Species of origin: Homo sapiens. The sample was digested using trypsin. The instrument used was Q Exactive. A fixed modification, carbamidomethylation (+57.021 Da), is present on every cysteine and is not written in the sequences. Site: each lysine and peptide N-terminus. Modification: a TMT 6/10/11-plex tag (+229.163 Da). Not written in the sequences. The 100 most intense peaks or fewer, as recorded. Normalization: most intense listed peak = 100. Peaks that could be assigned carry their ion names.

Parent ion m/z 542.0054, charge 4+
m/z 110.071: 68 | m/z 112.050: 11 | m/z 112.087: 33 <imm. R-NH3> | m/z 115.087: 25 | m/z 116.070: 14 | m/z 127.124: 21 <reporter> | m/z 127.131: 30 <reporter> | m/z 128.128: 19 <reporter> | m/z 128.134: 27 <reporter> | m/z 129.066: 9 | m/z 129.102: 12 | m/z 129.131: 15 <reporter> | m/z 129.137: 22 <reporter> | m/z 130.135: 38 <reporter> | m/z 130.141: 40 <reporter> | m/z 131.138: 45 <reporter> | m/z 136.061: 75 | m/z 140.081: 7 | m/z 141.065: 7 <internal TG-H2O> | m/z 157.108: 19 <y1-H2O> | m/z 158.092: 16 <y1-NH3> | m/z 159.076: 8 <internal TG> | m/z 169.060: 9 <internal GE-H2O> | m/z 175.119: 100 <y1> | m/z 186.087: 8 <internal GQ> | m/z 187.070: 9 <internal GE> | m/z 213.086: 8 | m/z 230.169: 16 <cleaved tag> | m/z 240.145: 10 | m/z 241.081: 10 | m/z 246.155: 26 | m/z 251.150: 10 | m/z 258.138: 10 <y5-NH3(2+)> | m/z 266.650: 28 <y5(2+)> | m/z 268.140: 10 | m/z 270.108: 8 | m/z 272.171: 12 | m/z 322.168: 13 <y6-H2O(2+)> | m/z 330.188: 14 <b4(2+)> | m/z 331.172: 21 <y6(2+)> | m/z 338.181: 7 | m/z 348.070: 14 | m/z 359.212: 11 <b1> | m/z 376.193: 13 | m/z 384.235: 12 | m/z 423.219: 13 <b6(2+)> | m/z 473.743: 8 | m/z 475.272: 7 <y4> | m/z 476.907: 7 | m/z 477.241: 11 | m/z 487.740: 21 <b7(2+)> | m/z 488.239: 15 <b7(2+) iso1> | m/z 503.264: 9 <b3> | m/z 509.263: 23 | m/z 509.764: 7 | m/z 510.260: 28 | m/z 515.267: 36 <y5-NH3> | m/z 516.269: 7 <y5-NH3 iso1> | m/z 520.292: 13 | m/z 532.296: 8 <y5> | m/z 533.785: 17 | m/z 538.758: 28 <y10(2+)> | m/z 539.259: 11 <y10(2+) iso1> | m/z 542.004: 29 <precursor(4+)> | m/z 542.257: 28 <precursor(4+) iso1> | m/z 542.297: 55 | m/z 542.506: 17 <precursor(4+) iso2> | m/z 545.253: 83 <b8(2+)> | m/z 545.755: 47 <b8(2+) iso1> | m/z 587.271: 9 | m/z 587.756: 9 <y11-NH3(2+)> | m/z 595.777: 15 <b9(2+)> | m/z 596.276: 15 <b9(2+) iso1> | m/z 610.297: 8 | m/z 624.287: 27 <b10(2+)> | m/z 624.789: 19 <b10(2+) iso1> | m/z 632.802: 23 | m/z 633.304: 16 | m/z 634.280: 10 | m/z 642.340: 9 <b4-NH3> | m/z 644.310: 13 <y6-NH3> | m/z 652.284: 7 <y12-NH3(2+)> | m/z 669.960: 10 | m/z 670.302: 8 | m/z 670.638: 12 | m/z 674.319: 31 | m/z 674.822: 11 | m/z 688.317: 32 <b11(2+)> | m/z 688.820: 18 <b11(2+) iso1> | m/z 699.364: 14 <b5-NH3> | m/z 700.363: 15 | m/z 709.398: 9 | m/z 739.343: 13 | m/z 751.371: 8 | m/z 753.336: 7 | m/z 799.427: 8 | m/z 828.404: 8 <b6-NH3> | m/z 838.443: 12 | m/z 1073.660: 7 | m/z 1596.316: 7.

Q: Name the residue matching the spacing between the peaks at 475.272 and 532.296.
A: A residue mass of 57.021, that of glycine (G), matches the observed gap of 57.024.

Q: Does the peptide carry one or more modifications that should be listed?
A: No reportable modification.

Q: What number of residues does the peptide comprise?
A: Its length is 18 residues.

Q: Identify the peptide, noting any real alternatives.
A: EGSRGEEDTGQEEGGSRR
Est. probability: 0.99

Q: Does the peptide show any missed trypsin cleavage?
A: Missed cleavages: 2; C-terminal to R4 and R17.

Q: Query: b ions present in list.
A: b1, b3, b4, b6, b7, b8, b9, b10 and b11.

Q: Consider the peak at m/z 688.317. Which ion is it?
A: m/z 688.317, ion b11(2+), the first 11 residues (EGSRGEEDTGQ), charge 2+.